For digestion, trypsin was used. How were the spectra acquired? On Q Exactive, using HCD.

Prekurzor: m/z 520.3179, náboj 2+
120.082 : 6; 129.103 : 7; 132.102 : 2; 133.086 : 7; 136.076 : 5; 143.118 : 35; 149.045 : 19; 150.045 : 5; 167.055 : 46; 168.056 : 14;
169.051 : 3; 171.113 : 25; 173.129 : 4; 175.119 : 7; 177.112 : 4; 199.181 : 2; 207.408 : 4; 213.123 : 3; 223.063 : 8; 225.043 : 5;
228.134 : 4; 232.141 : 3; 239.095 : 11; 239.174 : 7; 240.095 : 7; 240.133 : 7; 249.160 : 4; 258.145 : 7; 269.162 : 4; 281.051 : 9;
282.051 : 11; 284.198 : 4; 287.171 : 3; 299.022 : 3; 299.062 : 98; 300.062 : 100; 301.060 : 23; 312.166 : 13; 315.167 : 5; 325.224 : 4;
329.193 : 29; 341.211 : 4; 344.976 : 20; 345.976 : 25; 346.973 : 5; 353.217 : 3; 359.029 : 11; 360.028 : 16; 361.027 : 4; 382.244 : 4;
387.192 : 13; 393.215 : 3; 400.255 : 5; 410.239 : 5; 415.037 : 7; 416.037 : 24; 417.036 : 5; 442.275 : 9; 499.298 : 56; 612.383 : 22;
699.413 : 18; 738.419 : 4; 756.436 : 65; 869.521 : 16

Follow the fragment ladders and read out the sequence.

The precursor ion at m/z 520.3179 carries charge 2+, so its neutral mass is 1038.621 Da.

y series from the C-terminal end, starting value H2O + H+ (19.018):
y1 175.119: +156.101 = R
y2 232.141: +57.022 = G
y3 329.193: +97.052 = P
y4 442.275: +113.082 = L/I
y5 499.298: +57.023 = G
y6 612.383: +113.085 = L/I
y7 699.413: +87.030 = S
y8 756.436: +57.023 = G
y9 869.521: +113.085 = L/I
Step from the final y ion to the whole peptide (MH+): 170.11 = a gap, perhaps A + V, or G + L/I

b series, read from the N-terminus, starting from a proton (1.007):
b2 171.113: +170.106 = a gap, perhaps A + V, or G + L/I
b3 284.198: +113.085 = L/I

That gives <170.106>LGSLGLPGR; these steps do not settle the rest. Any L could be I.

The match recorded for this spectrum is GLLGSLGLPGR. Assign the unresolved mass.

- GL: calculated 170.106, observed 170.106
Peptide mass: 1038.619 Da (calculated).

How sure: very high, 99%
Explained peaks:
- 756.436: y8+
- 499.298: y5+
- 143.118: a2+
- 329.193: y3+
- 171.113: b2+
- 612.383: y6+
- 699.413: y7+
- 869.521: y9+
- 312.166: y3-NH3+
- 442.275: y4+
- 175.119: y1+
- 258.145: int(LGS)
- 240.133: int(LGS-H2O)
- 315.167: int(GSLG)
- 410.239: b5-H2O+
- 738.419: y8-H2O+
- 284.198: b3+
- 232.141: y2+